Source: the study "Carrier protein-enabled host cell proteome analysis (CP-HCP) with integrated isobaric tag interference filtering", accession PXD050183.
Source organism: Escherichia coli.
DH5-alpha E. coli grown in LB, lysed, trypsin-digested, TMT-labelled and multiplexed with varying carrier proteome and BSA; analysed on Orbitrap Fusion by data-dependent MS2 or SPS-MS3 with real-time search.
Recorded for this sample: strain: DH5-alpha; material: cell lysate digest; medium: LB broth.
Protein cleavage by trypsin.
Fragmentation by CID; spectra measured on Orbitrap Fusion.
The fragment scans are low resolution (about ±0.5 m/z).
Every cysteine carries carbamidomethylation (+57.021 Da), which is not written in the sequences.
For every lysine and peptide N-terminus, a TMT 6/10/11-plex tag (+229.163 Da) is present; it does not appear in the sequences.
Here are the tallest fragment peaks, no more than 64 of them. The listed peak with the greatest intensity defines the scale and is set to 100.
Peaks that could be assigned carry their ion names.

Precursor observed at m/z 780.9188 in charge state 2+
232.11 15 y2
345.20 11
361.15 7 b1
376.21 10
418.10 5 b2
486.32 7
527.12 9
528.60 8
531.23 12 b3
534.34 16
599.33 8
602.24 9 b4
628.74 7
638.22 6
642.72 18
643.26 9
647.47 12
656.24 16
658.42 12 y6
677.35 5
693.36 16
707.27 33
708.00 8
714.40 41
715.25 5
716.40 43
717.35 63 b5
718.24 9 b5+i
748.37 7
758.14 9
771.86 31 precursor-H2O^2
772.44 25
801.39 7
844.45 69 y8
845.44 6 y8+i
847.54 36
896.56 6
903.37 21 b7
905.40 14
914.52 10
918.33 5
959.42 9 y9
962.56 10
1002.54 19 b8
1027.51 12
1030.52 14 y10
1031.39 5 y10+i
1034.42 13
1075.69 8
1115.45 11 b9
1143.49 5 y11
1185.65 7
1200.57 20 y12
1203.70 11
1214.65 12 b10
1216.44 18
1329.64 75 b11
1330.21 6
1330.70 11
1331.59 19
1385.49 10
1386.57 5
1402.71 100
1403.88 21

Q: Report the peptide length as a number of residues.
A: It has 13 residues.

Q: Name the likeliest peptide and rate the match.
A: MGLADGEVLVDGR (secure)

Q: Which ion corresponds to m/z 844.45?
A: The ion at m/z 844.45 is y8, corresponding to the last 8 residues (GEVLVDGR), charge 1+.

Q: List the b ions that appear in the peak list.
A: b1, b2, b3, b4, b5, b7, b8, b9, b10 and b11.

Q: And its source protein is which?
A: 3-hydroxydecanoyl-[acyl-carrier-protein] dehydratase (fabA, P0A6Q4), residues 141 to 153.

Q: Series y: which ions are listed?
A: y2, y6, y8, y9, y10, y11 and y12.